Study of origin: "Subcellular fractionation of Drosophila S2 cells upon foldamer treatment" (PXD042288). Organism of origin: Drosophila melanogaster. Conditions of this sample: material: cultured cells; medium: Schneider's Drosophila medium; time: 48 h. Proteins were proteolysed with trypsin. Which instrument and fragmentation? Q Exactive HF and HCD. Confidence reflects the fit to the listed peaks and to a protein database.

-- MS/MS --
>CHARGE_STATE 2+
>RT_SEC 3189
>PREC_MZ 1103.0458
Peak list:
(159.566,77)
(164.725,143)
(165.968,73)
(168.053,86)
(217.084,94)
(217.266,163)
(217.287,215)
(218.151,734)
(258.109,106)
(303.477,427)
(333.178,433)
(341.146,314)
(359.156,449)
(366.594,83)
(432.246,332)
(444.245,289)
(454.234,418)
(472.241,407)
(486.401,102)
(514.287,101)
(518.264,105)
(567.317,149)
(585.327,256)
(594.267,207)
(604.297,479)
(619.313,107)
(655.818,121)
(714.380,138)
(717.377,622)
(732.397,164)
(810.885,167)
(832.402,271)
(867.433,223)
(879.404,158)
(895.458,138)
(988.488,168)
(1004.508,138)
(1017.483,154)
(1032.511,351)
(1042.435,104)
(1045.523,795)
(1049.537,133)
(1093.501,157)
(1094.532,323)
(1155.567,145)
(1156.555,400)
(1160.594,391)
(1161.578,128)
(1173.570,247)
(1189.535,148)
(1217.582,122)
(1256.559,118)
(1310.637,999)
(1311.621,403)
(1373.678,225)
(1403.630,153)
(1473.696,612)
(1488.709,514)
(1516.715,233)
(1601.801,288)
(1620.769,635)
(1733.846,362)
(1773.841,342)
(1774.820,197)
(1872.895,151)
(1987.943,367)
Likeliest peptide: AADTILFYHQGGVDIGDVDAK
Reliability: firm, 99%
Competing matches: none close
Chemical formula: C98H149N25O33
Calculated mass: 2204.0750 Da
Precursor error: +0.9 ppm
Intensity explained: 77%
Bond coverage: 15 of 20
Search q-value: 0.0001
Neutral mass: 2204.077 Da
Peak identities: 218.151: y2; 333.178: y3; 432.246: y4; 604.297: y6; 717.377: y7; 832.402: y8; 988.488: y10; 1045.523: y11; 1173.570: y12; 1310.637: y13; 655.818: y13 2+; 1473.696: y14; 1620.769: y15; 810.885: y15 2+; 1733.846: y16; 867.433: y16 2+; 258.109: b3; 359.156: b4; 472.241: b5; 585.327: b6; 732.397: b7; 895.458: b8; 1032.511: b9; 1160.594: b10; 1217.582: b11; 1373.678: b13; 1488.709: b14; 1601.801: b15; 1773.841: b17; 1872.895: b18; 1987.943: b19; 1155.567: y12-H2O; 1156.555: y12-NH3; 341.146: b4-H2O; 454.234: b5-H2O; 567.317: b6-H2O; 714.380: b7-H2O; 444.245: a5; 1094.532: parent-NH3 2+; 217.084: int(DT)